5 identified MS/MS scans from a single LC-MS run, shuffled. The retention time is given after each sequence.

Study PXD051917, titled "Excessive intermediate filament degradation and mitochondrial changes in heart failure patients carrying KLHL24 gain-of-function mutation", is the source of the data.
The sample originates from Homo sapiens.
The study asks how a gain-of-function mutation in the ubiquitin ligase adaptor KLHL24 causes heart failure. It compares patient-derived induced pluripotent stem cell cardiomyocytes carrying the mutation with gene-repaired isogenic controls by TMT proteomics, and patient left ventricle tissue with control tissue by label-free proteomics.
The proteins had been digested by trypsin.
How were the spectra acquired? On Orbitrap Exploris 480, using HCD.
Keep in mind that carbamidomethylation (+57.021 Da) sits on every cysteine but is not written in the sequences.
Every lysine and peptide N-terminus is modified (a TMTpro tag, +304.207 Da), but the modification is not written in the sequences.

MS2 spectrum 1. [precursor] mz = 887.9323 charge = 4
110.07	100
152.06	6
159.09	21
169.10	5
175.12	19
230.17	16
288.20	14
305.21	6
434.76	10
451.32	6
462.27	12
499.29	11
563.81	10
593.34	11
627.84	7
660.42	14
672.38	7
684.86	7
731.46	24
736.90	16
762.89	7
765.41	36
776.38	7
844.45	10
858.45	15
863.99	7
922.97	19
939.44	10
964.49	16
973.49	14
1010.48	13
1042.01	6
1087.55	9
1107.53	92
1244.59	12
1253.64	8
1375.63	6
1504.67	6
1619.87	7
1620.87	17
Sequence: KEFGDTGEGWETVEMHPAYTEEELR - 99%
Fragment annotation: 110.07 imm H, 159.09 imm W, 169.10 internal-PA, 175.12 y1, 288.20 y2, 305.21 tag ion, 593.34 b5^2, 672.38 b7^2, 736.90 b8^2, 765.41 b9^2, 776.38 y6, 858.45 b10^2, 922.97 b11^2, 939.44 y7, 964.49 b12-H2O^2, 973.49 b12^2, 1010.48 y8, 1087.55 b14^2, 1107.53 y9, 1244.59 y10, 1375.63 y11, 1504.67 y12
tR = 96.6 min

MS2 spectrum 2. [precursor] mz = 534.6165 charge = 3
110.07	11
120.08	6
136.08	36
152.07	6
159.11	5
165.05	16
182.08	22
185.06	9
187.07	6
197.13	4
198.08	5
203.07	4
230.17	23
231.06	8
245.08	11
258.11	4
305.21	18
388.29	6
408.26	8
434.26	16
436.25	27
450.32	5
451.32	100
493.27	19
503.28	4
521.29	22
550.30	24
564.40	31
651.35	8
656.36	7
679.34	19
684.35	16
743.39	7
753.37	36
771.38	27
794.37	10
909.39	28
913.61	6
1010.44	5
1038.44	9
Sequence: MGGEDDELK - 99%
Fragment annotation: 187.07 internal-GE, 203.07 internal-DD-CO, 231.06 internal-DD, 245.08 internal-ED, 305.21 tag ion, 408.26 a1, 436.25 b1, 451.32 y1, 493.27 b2, 550.30 b3, 564.40 y2, 651.35 a4, 679.34 b4, 794.37 b5, 909.39 b6, 1010.44 a7, 1038.44 b7
tR = 75.4 min

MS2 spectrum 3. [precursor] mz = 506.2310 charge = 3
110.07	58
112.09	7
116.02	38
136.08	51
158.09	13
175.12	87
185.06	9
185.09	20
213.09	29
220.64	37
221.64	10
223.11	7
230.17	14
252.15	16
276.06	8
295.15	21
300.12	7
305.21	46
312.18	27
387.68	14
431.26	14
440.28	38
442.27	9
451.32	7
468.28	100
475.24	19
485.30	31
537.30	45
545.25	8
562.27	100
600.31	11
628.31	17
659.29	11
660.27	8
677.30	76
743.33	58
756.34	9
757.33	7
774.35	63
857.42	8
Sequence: YCDPDSYHR - 99%
Fragment annotation: 110.07 imm H, 112.09 imm R-NH3, 136.08 imm Y, 158.09 y1-NH3, 175.12 y1, 185.09 internal-DP-CO, 213.09 internal-DP, 276.06 internal-CD, 295.15 y2-NH3, 300.12 internal-PDS, 305.21 tag ion, 312.18 y2, 387.68 y6^2, 440.28 a1, 468.28 b1, 475.24 y3, 545.25 y4-NH3, 562.27 y4, 600.31 a2, 628.31 b2, 659.29 y5-H2O, 660.27 y5-NH3, 677.30 y5, 743.33 b3, 756.34 y6-H2O, 757.33 y6-NH3, 774.35 y6
tR = 52.8 min

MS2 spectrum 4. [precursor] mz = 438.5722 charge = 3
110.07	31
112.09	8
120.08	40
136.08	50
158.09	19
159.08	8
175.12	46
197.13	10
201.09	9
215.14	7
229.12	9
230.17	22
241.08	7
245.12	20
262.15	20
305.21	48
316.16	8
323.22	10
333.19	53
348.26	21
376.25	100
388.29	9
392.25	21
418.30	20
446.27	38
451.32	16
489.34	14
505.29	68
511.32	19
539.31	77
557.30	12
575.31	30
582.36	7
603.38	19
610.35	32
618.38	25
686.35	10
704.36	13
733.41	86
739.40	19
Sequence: AYAEELASR - 99%
Fragment annotation: 112.09 imm R-NH3, 136.08 imm Y, 158.09 y1-NH3, 159.08 internal-AS, 175.12 y1, 201.09 internal-AE, 245.12 y2-NH3, 262.15 y2, 305.21 tag ion, 316.16 y3-NH3, 333.19 y3, 348.26 a1, 376.25 b1, 446.27 y4, 511.32 a2, 539.31 b2, 557.30 y5-H2O, 575.31 y5, 582.36 a3, 610.35 b3, 686.35 y6-H2O, 704.36 y6, 739.40 b4
tR = 72.2 min

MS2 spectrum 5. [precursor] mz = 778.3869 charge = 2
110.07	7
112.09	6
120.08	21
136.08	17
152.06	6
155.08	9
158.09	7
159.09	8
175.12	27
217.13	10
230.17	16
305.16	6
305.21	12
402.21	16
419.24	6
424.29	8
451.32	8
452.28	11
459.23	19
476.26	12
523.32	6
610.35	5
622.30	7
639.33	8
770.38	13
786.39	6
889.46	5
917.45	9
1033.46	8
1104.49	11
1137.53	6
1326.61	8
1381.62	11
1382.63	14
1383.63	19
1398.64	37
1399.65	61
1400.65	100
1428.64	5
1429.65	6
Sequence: FASCFYGPFR - 99%
Fragment annotation: 112.09 imm R-NH3, 120.08 imm F, 136.08 imm Y, 158.09 y1-NH3, 175.12 y1, 305.16 y2-NH3, 305.21 tag ion, 402.21 y3-NH3, 419.24 y3, 424.29 a1, 452.28 b1, 459.23 y4-NH3, 476.26 y4, 523.32 b2, 610.35 b3, 622.30 y5-NH3, 639.33 y5, 770.38 b4, 786.39 y6, 889.46 a5, 917.45 b5, 1033.46 y8, 1104.49 y9, 1137.53 b7
tR = 107.7 min